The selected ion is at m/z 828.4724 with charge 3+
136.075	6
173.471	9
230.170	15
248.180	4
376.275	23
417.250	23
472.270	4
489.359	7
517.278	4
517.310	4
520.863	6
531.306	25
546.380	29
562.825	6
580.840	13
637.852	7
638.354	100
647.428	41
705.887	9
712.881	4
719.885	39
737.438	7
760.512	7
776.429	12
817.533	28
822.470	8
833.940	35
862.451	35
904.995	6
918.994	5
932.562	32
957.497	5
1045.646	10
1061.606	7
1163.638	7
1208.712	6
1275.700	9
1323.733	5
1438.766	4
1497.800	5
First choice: (+229.16)-K(+229.16)MDVEVDYLN(+0.98)GLTGLK(+229.16)
Confidence: 98%
PTMs: a TMT 6/10/11-plex tag on the N-terminus, a TMT 6/10/11-plex tag on K1, deamidation on N10 and a TMT 6/10/11-plex tag on K16 | Monoisotopic mass: 2482.3961 Da | Explained intensity: 86% | Bond coverage: 13 of 15 | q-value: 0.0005 | Species: Chaetomium thermophilum | Precursor neutral mass: 2482.395 Da | Residues the ladder does not order: K1-D3
Annotated peaks:
136.075	6 immonium Y
173.471	9 ?
230.170	15 cleaved tag
248.180	4 ?
376.275	23 y1
417.250	23 b3^2
472.270	4 ?
489.359	7 y2
517.278	4 ?
517.310	4 ?
520.863	6 ?
531.306	25 b5^2
546.380	29 y3
562.825	6 ?
580.840	13 b6^2
637.852	7 ?
638.354	100 b7^2
647.428	41 y4
705.887	9 ?
712.881	4 ?
719.885	39 b8^2
737.438	7 ?
760.512	7 y5
776.429	12 b9^2
817.533	28 y6
822.470	8 precursor-H2O^3
833.940	35 b10^2
862.451	35 b11^2
904.995	6 ?
918.994	5 b12^2
932.562	32 b4
957.497	5 ?
1045.646	10 y8
1061.606	7 b5
1163.638	7 ?
1208.712	6 y9
1275.700	9 b7
1323.733	5 y10
1438.766	4 b8
1497.800	5 ?

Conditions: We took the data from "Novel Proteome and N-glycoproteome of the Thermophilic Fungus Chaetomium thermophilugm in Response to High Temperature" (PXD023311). The sample material stems from Thermochaetoides thermophila. Conditions of this sample: strain: CGMCC 3.17990; material: mycelium; medium: CCM medium; time: 3 days growth; temperature: 30, 50 and 55 °C mixed in one TMT set; fraction: 4. The proteins had been digested by trypsin. For these measurements the instrument was Q Exactive Plus and fragmentation was done by HCD.